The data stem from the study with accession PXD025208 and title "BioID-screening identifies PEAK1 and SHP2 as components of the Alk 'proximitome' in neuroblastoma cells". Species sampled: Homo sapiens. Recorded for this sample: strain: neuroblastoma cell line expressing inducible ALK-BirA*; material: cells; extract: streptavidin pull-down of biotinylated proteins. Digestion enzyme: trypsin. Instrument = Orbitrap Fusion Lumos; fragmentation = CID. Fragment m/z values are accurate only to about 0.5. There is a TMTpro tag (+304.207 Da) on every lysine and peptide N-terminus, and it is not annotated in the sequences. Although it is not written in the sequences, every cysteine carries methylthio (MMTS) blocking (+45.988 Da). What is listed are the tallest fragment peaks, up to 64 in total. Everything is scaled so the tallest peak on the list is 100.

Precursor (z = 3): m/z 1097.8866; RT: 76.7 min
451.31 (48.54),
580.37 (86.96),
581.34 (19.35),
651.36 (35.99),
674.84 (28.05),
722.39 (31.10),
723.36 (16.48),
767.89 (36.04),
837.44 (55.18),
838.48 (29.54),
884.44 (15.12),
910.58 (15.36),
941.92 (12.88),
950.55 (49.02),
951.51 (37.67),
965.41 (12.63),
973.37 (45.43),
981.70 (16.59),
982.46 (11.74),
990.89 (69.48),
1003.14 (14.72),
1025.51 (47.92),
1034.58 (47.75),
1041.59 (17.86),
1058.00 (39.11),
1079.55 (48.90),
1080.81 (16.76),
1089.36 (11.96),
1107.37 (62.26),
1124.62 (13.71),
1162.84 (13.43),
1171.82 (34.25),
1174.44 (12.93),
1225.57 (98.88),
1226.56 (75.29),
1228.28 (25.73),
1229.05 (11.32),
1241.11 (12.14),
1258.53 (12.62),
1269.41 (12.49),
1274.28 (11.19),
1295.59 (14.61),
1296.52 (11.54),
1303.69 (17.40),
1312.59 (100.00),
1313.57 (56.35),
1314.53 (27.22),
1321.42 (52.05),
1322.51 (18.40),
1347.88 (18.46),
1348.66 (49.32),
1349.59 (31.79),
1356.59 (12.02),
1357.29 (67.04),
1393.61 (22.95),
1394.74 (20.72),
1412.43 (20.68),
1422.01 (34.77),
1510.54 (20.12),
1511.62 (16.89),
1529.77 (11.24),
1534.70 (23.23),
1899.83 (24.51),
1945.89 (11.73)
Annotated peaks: 451.31 is y1+ +K | 580.37 is y2+ +E | 651.36 is y3+ +A | 722.39 is y4+ +A | 837.44 is y5+ +D | 950.55 is y6+ +L | 1079.55 is y7+ +E | 1393.61 is y10+ +SNL | 941.92 is y15++ | 990.89 is y16++ +P | 1025.51 is b6+ | 1225.57 is b8+ +SL | 1312.59 is b9+ +S | 1107.37 is b18++ | 1171.82 is b19++ +E | 1228.28 is b20++ +L | 1321.42 is b22++ +DA | 1356.59 is b23++ +A | 981.70 is y16-H2O++ | 1295.59 is b9-NH3+ | 884.44 is b14-H2O++ | 1041.59 is b17-H2O++ | 1347.88 is b23-H2O++ | 581.34 is y2+ isotope | 723.36 is y4+ isotope | 838.48 is y5+ isotope | 951.51 is y6+ isotope | 1226.56 is b8+ isotope | 1296.52 is b9-NH3+ isotope | 1313.57 is b9+ isotope | 1394.74 is y10+ isotope
Plausible peptides: {"M[+15.9949]TNNEDSLSPTSSTLSNLELDAAEK": "firm"}
Modified residues: oxidation on M1
Molecular formula: C124[13C]14H229N31[15N]4O54S
Mass error: +1.8 ppm
Bond coverage: 12 of 24
Protein: Myocardin-related transcription factor B (MRTFB, Q9ULH7)
Precursor neutral mass: 3290.638 Da
Residues whose order the peaks leave open: M1-D6, S7-L8, T11-L15, S16-L18